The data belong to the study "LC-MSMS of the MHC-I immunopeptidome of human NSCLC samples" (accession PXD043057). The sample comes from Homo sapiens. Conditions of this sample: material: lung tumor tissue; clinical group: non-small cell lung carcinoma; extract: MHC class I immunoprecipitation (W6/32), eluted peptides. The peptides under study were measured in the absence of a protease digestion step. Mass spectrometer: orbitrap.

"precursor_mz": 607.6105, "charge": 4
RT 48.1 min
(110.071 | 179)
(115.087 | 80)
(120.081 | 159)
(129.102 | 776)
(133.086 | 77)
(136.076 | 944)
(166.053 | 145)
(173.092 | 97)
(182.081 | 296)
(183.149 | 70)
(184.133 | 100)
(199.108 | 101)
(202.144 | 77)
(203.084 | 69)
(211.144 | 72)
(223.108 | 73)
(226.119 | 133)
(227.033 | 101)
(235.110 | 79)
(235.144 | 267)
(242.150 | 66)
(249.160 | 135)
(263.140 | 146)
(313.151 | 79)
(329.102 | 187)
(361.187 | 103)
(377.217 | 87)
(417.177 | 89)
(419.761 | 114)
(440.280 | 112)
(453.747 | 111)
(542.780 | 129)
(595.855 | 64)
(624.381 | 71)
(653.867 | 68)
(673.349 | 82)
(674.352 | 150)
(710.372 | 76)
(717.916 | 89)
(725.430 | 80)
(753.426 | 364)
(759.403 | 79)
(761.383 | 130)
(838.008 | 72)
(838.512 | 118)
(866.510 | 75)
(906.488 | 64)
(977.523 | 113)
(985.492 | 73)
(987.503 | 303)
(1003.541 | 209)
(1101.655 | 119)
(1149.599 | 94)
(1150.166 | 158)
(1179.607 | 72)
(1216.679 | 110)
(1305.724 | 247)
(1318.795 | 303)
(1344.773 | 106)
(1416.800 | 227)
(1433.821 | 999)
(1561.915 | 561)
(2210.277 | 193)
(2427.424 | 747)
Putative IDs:
1. PRKIEEIKDFLLTARRKDAK: 0.90
Elemental formula: C108H187N33O30; Mass error: +0.3 ppm; Protein: Large ribosomal subunit protein eL38 (RPL38, P63173); Order not shown by the fragments: P1-R2, K3-E5, F10-D18, A19-K20
Marked peaks: 120.081 is imm(F), 129.102 is y1-H2O, 377.217 is b6++, 624.381 is b5, 725.430 is y18+++, 753.426 is b6, 838.008 is y14++, 838.512 is a7, 866.510 is b7, 1318.795 is y11, 1416.800 is y12-NH3, 1433.821 is y12, 1561.915 is y13, 2210.277 is b18, 2427.424 is precursor